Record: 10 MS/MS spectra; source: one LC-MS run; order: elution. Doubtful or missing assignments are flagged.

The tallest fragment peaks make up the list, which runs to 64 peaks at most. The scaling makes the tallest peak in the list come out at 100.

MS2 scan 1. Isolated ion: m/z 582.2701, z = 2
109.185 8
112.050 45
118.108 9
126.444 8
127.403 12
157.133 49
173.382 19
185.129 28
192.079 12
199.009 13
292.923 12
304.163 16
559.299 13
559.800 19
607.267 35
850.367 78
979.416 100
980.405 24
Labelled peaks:
y2+: 304.163
y5+: 607.267
y7+: 850.367
y8+: 979.416
b2+: 185.129
a2+: 157.133
Plausible peptides:
1) AIEGWSTDER - fairly confident, 90%
Backbone bonds with an ion: 4 of 9
Order not fixed by the main ion series: A1-I2, G4-W5, S6-D8, E9-R10

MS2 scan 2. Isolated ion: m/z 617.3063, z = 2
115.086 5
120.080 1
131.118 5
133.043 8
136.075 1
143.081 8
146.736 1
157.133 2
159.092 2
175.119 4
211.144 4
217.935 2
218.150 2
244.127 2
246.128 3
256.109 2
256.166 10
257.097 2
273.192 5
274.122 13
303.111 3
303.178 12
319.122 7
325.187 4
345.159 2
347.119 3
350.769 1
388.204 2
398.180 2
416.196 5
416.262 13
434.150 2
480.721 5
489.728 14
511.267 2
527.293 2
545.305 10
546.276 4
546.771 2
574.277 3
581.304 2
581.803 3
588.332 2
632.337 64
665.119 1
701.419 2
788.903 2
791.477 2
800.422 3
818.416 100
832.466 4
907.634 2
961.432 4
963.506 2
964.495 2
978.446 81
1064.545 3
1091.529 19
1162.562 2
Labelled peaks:
y1+: 175.119
y3+: 303.178
y4+: 416.262
y5+: 545.305
y6+: 632.337
y7+: 818.416
y8+: 978.446
y8++: 489.728
y9+: 1091.529
y10+: 1162.562
b2+: 143.081
b3+: 256.166
b4+: 416.196
y5-H2O+: 527.293
y8-H2O++: 480.721
a2+: 115.086
a4+: 388.204
internal-LC(cam)-CO: 246.128
internal-LC(cam): 274.122
internal-C(cam)W-CO: 319.122
internal-ALC(cam): 345.159
internal-C(cam)W: 347.119
internal-C(cam)WS: 434.150
immonium C(cam): 133.043
immonium W: 159.092
Plausible peptides:
1) AALC(cam)WSELGAR - confident, 99%
Backbone bonds with an ion: 9 of 10
Order not fixed by the main ion series: G9-A10
Further peaks fit a co-eluting peptide: APTMMIQELAK, 2+, precursor 616.82. Ions: y2+ 218.150, y5+ 588.332, y6+ 701.419, y7+ 832.466, y8+ 963.506, y9+ 1064.545

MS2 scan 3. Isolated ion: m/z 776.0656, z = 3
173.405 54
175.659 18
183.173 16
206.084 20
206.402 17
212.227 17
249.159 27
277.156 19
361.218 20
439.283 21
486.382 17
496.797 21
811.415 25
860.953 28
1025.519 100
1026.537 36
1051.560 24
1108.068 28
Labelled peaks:
y10+: 1051.560
y15++: 811.415
y16++: 860.953
y19++: 1025.519
b2+: 277.156
a2+: 249.159
Plausible peptides:
1) IYSNQVEVGWVSSGGYSPLRK - tentative, 60%

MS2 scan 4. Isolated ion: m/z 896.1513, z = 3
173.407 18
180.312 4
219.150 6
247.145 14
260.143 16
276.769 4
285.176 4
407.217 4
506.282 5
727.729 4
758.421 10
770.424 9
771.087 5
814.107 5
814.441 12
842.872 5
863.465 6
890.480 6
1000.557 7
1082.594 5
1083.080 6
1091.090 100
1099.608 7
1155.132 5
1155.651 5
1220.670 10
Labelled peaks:
y8+: 758.421
y10+: 1000.557
y11+: 1099.608
y22++: 1091.090
y23++: 1155.132
y23+++: 770.424
y24++: 1220.670
y24+++: 814.107
b2+: 247.145
b4+: 506.282
y6-NH3++: 285.176
y11-NH3+: 1082.594
a2+: 219.150
prec-NH3+++: 890.480
internal-MK: 260.143
y24+++ iso1: 814.441
Plausible peptides:
1) VFMKPETTALVANNAVNKGDVLGAAR - tentative, 60%

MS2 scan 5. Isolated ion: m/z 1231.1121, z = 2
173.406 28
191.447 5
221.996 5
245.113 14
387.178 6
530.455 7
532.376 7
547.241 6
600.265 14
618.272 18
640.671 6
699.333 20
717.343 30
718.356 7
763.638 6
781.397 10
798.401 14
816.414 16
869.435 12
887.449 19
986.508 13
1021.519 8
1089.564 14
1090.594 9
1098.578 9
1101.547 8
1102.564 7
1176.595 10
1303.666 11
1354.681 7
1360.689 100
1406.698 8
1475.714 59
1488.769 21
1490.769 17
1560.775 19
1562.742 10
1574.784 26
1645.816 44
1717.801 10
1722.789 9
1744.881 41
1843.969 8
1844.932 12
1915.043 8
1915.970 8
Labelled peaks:
y11+: 1089.564
y12+: 1176.595
y14+: 1360.689
y15+: 1475.714
y16+: 1574.784
y17+: 1645.816
y18+: 1744.881
y19+: 1843.969
b6+: 547.241
b7+: 618.272
b8+: 717.343
b9+: 816.414
b10+: 887.449
b11+: 986.508
b12+: 1101.547
b7-H2O+: 600.265
b8-H2O+: 699.333
b9-H2O+: 798.401
b10-H2O+: 869.435
Plausible peptides:
1) ASDSSVAVVAVDPSSPFSGGAILGDR - fairly confident, 90%
Backbone bonds with an ion: 9 of 25
Order not fixed by the main ion series: A1-V6, P13-S14, P16-R26

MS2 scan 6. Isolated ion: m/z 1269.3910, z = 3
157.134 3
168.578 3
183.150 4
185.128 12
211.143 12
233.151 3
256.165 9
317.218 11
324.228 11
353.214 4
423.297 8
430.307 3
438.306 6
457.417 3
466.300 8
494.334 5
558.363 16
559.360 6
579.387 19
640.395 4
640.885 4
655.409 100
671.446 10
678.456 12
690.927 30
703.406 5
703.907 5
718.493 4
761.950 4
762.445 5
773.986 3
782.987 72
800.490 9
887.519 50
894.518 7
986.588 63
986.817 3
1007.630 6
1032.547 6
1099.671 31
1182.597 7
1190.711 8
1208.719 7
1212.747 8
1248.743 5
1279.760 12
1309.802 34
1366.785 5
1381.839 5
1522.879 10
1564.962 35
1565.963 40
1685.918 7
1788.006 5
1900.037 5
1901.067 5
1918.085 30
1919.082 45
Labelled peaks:
y3+: 317.218
y4+: 430.307
y6+: 558.363
y7+: 671.446
y8+: 800.490
y9+: 887.519
y10+: 986.588
y11+: 1099.671
y12+: 1212.747
y13+: 1309.802
y13++: 655.409
y14++: 690.927
y16+: 1564.962
y16++: 782.987
y16-H2O++: 773.986
internal-LA-CO: 157.134
internal-LP-CO: 183.150
internal-LA: 185.128
internal-LP: 211.143
internal-LAA: 256.165
internal-PLI: 324.228
internal-LVLP: 423.297
y16+ iso1: 1565.963
Plausible peptides:
1) AGYAKGFNLQLVLPPYFYAKLAAPLIVSELGAIGIK - fairly confident, 90%
Backbone bonds with an ion: 12 of 35
Order not fixed by the main ion series: A1-K20, L21-A22, G31-A32, G34-K36

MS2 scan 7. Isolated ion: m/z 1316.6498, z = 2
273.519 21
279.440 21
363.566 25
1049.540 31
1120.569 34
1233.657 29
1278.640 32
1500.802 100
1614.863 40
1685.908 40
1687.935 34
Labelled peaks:
y9+: 1049.540
y10+: 1120.569
y11+: 1233.657
y14+: 1500.802
y15+: 1614.863
y16+: 1685.908
Plausible peptides:
1) MADVASADSVANPAVLAEFEALVEGR - tentative, 60%

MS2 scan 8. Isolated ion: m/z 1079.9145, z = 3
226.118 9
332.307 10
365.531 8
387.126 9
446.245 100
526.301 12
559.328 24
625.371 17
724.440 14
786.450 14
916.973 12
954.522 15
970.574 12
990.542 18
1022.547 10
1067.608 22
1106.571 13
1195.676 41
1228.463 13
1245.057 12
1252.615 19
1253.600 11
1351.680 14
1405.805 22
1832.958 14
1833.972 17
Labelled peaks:
y4+: 446.245
y5+: 559.328
y7+: 786.450
y9+: 990.542
y11+: 1252.615
y12+: 1351.680
y17+: 1832.958
y17++: 916.973
b6+: 526.301
b7+: 625.371
b8+: 724.440
b10+: 954.522
b11+: 1067.608
b12+: 1195.676
b14+: 1405.805
internal-QP: 226.118
y17+ iso1: 1833.972
Plausible peptides:
1) GLGAQVVVTEIQPLPALEAVM(ox)DGFQVLPMAK - fairly confident, 90%
Backbone bonds with an ion: 13 of 30
Order not fixed by the main ion series: G1-V6, T9-E10, P13-L14, P15-A19, M21-D22, G23-F24, Q25-V26, P28-K31

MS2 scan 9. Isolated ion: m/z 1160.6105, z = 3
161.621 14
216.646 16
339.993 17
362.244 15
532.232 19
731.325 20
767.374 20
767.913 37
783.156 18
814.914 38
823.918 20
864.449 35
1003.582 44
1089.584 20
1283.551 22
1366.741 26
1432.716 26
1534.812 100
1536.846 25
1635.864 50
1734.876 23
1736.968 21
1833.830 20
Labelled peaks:
y9+: 1003.582
y12+: 1366.741
y14+: 1534.812
y14++: 767.913
y15+: 1635.864
b10+: 1089.584
Plausible peptides:
1) LALGYTLDEINNDITVVTPASFEPALDYVVVK - tentative, 60%

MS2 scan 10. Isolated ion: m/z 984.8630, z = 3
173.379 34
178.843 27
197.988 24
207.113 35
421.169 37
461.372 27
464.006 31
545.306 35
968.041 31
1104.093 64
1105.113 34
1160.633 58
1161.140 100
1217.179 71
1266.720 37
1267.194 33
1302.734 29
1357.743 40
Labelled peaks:
y5+: 545.306
y19++: 1104.093
y20++: 1160.633
y21++: 1217.179
y22++: 1266.720
b4+: 421.169
a2+: 207.113
y20++ iso1: 1161.140
Plausible peptides:
1) SFDAVLIC(cam)LVLEHVIELDEVLAEVAR - tentative, 60%

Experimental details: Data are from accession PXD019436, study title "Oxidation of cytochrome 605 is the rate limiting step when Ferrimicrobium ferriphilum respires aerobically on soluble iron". The analysed material came from Ferrimicrobium acidiphilum DSM 19497. The sample: strain: DSM 19497; material: cells. Digestion: trypsin. Instrument = Orbitrap Fusion; fragmentation = HCD.